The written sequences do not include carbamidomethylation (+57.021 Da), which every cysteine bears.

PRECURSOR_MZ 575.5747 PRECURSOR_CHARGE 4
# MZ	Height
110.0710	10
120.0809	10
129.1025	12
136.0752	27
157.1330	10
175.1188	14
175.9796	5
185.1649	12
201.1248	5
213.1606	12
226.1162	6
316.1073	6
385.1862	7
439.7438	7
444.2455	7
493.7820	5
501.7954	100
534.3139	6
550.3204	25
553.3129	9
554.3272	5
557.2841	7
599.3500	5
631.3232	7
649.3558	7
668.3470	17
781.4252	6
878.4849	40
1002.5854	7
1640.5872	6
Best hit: LVLHSARPGAPPPQPLDLQHR (prob. 90%)
Mods: none
Formula: C103H167N33O27
Calculated mass: 2298.2709 Da
Precursor mass error: -0.5 ppm
Intensity explained: 68%
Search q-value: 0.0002
Protein match: Basement membrane-specific heparan sulfate proteoglycan core protein (HSPG2, P98160)
Residues: 4359-4379
Taxon: Homo sapiens
Observed mass: 2298.270 Da
Order not fixed by the main ion series: L1-V2, L3-A10, P12-Q14, L18-H20
Explained peaks: 175.1188 y1+ | 553.3129 y4+ | 668.3470 y5+ | 781.4252 y6+ | 878.4849 y7+ | 439.7438 y7++ | 649.3558 y11++ | 213.1606 b2+ | 1002.5854 b10+ | 501.7954 b10++ | 550.3204 b11++ | 185.1649 a2+ | 226.1162 int. PQ | 110.0710 H immonium

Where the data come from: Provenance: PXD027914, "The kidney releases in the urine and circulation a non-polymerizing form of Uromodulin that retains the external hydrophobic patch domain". Sample species: Homo sapiens. Sample conditions: material: urine; method: Orbitrap Exploris 480, FAIMS 3 compensation voltages, 180 min gradient. Cleaved with trypsin. Note that fragmentation was by HCD.